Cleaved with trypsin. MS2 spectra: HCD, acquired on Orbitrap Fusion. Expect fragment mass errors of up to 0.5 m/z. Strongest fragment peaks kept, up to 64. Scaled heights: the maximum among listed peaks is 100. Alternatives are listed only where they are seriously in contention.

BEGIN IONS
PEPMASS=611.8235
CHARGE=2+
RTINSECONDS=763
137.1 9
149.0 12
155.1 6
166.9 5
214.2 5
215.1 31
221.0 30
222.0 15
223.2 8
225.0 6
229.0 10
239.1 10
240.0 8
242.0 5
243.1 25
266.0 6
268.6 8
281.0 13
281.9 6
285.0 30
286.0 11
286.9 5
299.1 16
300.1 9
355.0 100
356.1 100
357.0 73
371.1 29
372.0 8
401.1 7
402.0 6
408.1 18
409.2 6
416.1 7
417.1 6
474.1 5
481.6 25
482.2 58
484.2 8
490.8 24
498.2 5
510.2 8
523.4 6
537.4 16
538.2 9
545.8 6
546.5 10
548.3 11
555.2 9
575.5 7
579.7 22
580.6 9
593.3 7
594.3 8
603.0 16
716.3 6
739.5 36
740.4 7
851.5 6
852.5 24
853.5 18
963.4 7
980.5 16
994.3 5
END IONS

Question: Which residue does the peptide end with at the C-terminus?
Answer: Lysine, K.

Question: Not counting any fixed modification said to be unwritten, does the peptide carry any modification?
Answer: Yes, the peptide has a heavy SILAC label on R9 and a heavy SILAC label on K10.

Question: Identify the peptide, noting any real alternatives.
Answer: LEQLESDSR[+10.0083]K[+8.0142] - 99%

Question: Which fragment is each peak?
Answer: 155.1 y1, 408.1 y3, 523.4 y4, 739.5 y6, 852.5 y7, 980.5 y8, 490.8 y8(2+), 555.2 y9(2+), 243.1 b2, 371.1 b3, 484.2 b4, 137.1 y1-H2O, 593.3 y5-NH3, 963.4 y8-NH3, 225.0 b2-H2O, 215.1 a2, 603.0 precursor-H2O(2+), 372.0 b3+i, 409.2 y3+i, 740.4 y6+i

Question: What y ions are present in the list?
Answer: y1, y3, y4, y6, y7, y8 and y9.

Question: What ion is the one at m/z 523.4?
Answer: Identity of m/z 523.4: y4 - the last 4 residues (DSRK), charge 1+.